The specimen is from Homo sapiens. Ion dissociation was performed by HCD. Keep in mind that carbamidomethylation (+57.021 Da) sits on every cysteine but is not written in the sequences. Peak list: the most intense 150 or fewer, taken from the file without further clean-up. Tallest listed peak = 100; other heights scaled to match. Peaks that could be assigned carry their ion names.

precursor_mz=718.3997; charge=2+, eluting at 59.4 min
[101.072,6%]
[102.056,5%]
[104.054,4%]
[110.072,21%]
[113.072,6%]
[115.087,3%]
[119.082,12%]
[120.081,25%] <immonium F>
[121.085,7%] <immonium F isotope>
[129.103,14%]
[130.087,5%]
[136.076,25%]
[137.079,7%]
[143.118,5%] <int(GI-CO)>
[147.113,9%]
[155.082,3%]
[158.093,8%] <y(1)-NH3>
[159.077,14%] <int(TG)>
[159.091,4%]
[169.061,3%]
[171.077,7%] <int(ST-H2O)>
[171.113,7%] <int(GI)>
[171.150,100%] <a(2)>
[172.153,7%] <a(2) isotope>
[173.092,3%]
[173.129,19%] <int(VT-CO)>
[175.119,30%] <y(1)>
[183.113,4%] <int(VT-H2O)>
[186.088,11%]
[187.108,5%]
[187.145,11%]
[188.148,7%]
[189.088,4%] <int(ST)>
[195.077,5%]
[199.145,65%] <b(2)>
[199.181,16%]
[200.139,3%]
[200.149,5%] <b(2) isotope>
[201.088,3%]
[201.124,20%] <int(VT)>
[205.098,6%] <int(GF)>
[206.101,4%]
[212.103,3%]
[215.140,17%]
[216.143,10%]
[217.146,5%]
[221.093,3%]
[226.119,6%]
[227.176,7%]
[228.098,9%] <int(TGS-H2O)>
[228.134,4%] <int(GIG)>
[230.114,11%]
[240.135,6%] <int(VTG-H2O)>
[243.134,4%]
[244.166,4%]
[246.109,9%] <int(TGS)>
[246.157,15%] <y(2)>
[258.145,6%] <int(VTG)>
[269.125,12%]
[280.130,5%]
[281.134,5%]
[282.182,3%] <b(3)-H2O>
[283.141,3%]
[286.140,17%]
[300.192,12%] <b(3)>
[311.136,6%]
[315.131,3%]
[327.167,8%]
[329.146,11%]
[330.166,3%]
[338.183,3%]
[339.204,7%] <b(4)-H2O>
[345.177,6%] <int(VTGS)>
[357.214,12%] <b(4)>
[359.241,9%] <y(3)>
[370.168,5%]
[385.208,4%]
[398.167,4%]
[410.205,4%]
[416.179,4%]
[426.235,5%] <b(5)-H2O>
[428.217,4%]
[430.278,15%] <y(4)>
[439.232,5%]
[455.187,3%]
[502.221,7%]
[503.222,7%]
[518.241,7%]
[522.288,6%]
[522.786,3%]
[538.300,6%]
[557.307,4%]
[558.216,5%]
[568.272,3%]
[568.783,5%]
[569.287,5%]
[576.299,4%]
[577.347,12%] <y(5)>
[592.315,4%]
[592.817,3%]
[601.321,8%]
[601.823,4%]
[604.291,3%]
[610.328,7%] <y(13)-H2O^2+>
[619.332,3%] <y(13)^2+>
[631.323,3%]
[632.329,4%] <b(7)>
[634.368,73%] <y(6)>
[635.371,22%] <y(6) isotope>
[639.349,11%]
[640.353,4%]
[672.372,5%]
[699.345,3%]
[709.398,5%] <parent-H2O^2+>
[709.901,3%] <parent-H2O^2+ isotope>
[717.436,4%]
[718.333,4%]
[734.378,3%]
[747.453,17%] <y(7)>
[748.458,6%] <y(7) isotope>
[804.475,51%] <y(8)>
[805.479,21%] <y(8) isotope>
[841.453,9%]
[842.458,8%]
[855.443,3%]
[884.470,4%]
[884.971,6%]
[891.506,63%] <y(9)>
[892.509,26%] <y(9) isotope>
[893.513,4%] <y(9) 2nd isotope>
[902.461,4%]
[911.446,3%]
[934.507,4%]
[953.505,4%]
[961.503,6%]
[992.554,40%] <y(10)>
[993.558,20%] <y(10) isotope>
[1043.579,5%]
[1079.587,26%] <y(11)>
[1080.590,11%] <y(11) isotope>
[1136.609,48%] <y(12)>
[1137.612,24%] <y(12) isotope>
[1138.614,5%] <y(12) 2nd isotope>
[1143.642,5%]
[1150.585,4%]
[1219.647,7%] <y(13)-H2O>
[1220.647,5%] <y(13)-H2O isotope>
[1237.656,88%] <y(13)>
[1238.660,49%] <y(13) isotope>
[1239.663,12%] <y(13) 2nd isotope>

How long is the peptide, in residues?
The peptide has 15 residues.

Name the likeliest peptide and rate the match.
* VVTGSTSGIGFAIAR, probability 99%

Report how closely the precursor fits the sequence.
theoretical_mz=718.3988; error=+1.2 ppm.

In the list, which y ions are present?
y1, y2, y3, y4, y5, y6, y7, y8, y9, y10, y11, y12 and y13.

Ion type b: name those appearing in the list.
b2, b3, b4 and b7.

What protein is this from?
Dehydrogenase/reductase SDR family member 2, mitochondrial (DHRS2, Q13268), residues 40 to 54.